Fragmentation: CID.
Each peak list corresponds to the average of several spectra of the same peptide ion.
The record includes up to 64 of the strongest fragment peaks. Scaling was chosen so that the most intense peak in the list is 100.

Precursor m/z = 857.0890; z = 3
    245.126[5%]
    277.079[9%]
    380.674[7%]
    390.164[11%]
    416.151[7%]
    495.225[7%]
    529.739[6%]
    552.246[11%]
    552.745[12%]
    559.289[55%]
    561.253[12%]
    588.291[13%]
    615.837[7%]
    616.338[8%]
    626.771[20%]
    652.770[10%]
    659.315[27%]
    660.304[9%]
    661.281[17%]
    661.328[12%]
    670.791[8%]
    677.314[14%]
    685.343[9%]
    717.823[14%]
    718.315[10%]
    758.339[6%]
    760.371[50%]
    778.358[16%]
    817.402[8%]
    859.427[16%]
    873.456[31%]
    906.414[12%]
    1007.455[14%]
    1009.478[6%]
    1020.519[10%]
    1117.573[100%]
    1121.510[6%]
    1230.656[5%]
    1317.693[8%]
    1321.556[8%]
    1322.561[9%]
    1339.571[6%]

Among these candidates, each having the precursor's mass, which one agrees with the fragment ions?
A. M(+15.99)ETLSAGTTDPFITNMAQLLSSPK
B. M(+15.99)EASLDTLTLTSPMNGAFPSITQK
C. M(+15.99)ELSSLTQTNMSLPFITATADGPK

C

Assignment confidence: firm, 99%
Assigned peaks: 245.13 (PF internal); 277.08 (b2); 390.16 (b3); 559.29 (y11++); 588.29 (y6); 615.84 (y12++); 616.34 (y12++ iso1); 659.32 (y7); 677.31 (b6); 760.37 (y8); 778.36 (b7); 873.46 (y9); 906.41 (b8); 1007.46 (b9); 1020.52 (y10); 1117.57 (y11); 1121.51 (b10); 1230.66 (y12); 1317.69 (y13); 1321.56 (b12-H2O); 1322.56 (b12-NH3); 1339.57 (b12)